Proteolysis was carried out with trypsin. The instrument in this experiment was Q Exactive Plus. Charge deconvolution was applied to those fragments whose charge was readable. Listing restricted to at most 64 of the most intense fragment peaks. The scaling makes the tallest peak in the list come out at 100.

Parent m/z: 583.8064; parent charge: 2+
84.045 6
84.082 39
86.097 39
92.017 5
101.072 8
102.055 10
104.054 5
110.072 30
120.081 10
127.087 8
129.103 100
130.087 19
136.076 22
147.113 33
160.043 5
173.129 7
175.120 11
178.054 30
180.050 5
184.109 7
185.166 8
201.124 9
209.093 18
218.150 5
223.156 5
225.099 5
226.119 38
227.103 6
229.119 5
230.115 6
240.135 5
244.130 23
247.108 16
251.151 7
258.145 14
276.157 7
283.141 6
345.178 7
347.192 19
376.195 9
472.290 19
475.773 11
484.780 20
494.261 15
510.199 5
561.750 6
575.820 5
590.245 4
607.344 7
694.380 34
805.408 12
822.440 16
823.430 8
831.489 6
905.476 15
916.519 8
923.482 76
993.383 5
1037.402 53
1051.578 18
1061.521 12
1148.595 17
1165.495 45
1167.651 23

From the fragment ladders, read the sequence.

The neutral mass is 1165.598 Da for the 2+ precursor at m/z 583.8064.

y ladder (C-terminus first), start = water + proton (19.018):
y1 147.113: +128.095 = K
y2 276.157: +129.044 = E
y3 347.192: +71.035 = A
y4 494.261: +147.069 = F
y5 607.344: +113.083 = L/I
y6 694.380: +87.036 = S
y7 822.440: +128.060 = Q
y8 923.482: +101.042 = T
y9 1051.578: +128.096 = K
Mass difference, last y ion to MH+: 115.03 = D

b series, N-terminal residue first, counted from a proton (1.007):
b2 244.130: +243.123 = a gap that may be D + K, or R + S (this step gives no order)
b3 345.178: +101.048 = T

Sequence matched: DKTQSLFAEK (theoretical mass 1165.598 Da). The mass differences alone cannot distinguish L from I.

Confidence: 99%
Explained peaks: 84.045 = E-H2O immonium; 84.082 = K-NH3 immonium; 86.097 = L/I immonium; 101.072 = Q immonium; 102.055 = E immonium; 120.081 = F immonium; 129.103 = y(1)-H2O; 130.087 = y(1)-NH3; 147.113 = y(1); 226.119 = b(2)-H2O; 227.103 = b(2)-NH3; 244.130 = b(2); 258.145 = y(2)-H2O; 276.157 = y(2); 345.178 = b(3); 347.192 = y(3); 494.261 = y(4); 607.344 = y(5); 694.380 = y(6); 805.408 = y(7)-NH3; 822.440 = y(7); 905.476 = y(8)-H2O; 923.482 = y(8); 1051.578 = y(9)